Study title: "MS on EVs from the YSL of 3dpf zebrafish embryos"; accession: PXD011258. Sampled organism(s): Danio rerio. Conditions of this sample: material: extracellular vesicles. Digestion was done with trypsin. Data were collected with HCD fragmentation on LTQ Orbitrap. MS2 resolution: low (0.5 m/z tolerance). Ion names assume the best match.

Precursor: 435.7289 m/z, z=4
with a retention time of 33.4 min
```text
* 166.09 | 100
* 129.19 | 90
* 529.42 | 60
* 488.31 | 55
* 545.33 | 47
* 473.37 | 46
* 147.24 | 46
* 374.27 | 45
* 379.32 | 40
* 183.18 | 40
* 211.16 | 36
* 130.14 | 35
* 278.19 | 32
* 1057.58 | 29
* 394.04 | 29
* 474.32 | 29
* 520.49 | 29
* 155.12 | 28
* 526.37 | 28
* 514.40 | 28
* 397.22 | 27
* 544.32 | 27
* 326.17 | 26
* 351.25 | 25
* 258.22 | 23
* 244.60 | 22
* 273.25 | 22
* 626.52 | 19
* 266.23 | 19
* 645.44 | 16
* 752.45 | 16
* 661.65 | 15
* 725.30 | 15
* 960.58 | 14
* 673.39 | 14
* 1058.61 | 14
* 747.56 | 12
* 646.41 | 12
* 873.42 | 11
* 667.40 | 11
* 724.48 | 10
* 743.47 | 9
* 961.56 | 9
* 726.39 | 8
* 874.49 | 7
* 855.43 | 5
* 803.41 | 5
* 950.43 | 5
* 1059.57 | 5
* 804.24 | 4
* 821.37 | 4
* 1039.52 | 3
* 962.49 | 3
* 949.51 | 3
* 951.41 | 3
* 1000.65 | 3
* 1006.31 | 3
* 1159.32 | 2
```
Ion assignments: -
Best candidate: unidentified
Observed mass: 1738.886 Da